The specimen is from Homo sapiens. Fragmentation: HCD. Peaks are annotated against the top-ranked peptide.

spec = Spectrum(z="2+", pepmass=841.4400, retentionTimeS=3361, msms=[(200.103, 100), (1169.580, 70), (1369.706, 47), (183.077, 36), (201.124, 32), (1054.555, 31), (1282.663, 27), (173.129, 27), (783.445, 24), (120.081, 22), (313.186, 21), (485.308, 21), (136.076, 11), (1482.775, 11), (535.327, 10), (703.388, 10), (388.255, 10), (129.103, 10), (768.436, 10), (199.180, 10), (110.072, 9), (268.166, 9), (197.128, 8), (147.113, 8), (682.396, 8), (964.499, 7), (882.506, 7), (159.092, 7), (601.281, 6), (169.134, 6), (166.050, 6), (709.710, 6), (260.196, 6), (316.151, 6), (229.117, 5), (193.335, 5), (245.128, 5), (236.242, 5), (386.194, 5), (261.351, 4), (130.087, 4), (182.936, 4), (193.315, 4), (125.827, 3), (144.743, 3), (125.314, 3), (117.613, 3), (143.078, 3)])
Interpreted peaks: [(147.113, "y1"), (260.196, "y2"), (388.255, "y4"), (535.327, "y5"), (682.396, "y6"), (783.445, "y7"), (882.506, "y8"), (1054.555, "y10"), (1169.580, "y11"), (1282.663, "y12"), (1369.706, "y13"), (1482.775, "y14"), (200.103, "b2"), (313.186, "b3"), (129.103, "y1-H2O"), (130.087, "y1-NH3"), (183.077, "b2-NH3"), (173.129, "int(IS-CO)"), (201.124, "int(IS)"), (229.117, "int(LD)"), (316.151, "int(SLD)"), (120.081, "immonium F")]
Candidate sequences:
#1 AQISLDGDVTFFGALK (very likely, 90%)
Modifications: none
Molecular formula: C77H120N18O24
Mass error: -4.1 ppm
Bonds covered: 12 of 15
From protein: Tumor necrosis factor ligand superfamily member 13B (TNFSF13B, Q9Y275)
Position in protein: 268-283
Stretches of unproven order: A1-Q2, G7-D8, G13-A14